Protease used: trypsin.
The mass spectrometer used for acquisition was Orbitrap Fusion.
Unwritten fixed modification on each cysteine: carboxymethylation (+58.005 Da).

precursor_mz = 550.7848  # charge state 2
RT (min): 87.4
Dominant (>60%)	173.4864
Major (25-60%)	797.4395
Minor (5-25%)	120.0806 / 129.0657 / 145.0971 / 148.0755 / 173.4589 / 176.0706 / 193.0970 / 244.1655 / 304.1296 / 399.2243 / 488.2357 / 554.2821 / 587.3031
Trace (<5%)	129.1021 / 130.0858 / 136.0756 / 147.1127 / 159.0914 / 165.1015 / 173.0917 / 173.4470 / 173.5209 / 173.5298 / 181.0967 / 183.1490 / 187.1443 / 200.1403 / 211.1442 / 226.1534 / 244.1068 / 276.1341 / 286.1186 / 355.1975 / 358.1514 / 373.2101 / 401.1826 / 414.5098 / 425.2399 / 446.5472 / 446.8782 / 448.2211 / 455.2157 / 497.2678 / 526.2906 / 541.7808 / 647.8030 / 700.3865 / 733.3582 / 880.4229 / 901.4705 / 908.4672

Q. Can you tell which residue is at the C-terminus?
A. Lysine (K).

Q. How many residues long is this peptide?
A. Residues: 9.

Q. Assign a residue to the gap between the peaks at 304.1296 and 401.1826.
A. Taking the difference yields 97.0530, in agreement with proline (P), residue mass 97.0528.

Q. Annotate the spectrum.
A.
  147.1127 y(1) +K
  244.1655 y(2) +P
  373.2101 y(3) +E
  488.2357 y(4) +D
  587.3031 y(5) +V
  700.3865 y(6) +L
  797.4395 y(7) +P
  399.2243 y(7)^2
  176.0706 b(1) +[+27.9949]-F
  304.1296 b(2) +Q
  401.1826 b(3) +P
  129.1021 y(1)-18
  130.0858 y(1)-17
  226.1534 y(2)-18
  355.1975 y(3)-18
  908.4672 y(8)-17
  286.1186 b(2)-18
  148.0755 a(1)
  276.1341 a(2)
  541.7808 precursor-18^2
  183.1490 int. PL-28
  211.1442 int. PL
  425.2399 int. PLVD
  554.2821 int. PLVDE
  120.0806 imm(F)

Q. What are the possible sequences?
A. [+27.9949]-FQPLVDEPK
ID confidence: probable

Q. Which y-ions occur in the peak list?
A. y1, y2, y3, y4, y5, y6 and y7.

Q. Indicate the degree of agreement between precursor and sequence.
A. By calculation the m/z is 550.7848, which means an error of +0.1 ppm.

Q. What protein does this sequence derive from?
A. Albumin (ALB, P08835), residues 400 to 408; it is shared, with other genes numbering 25.

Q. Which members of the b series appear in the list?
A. b1, b2 and b3.